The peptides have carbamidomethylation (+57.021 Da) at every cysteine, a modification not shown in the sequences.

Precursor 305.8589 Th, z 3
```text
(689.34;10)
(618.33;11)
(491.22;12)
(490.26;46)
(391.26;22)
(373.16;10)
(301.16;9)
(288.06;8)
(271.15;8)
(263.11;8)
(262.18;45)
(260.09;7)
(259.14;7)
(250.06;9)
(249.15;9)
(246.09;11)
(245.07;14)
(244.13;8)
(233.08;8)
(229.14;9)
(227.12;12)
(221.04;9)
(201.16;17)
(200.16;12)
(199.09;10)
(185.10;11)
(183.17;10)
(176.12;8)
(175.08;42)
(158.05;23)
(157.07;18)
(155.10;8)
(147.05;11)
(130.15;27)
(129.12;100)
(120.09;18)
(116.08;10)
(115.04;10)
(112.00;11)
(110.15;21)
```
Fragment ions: y1-H2O at 157.07, y1-NH3 at 158.05, y1 at 175.08, a2 at 199.09, b2 at 227.12, y2-H2O at 244.13, y2-NH3 at 245.07, y2 at 262.18, y3-H2O at 373.16, y3 at 391.26, y4 at 490.26, y4 isotope at 491.22, y5 at 618.33, y6 at 689.34
Putative IDs:
#1 ILAKVESR (confidence 99%)
Modified residues: none
Precursor mass error: -0.0 ppm
Share of listed intensity explained: 43%
Bond coverage: 6 of 7
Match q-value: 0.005
From protein: Cysteine synthase A (cysK, P0ABK6)
Observed mass: 914.555 Da
Residues the ladder does not order: none

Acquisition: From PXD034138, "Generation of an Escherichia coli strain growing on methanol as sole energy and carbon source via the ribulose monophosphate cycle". This sample is of Escherichia coli origin. The study compares the proteome of an ancestral methanol-dependent Escherichia coli strain (BW25113 ΔfrmA ΔtpiA expressing mdh, hps and phi) grown on methanol plus pyruvate with that of an evolved synthetic methylotroph grown on methanol alone. Five biological replicate cultures per strain were harvested at mid-exponential phase and analysed by label-free proteomics. Conditions of this sample: material: cells. Proteolysis was carried out with trypsin. Acquisition was done on Orbitrap Fusion Lumos. Fragment masses are of low resolution, good to about 0.5 m/z.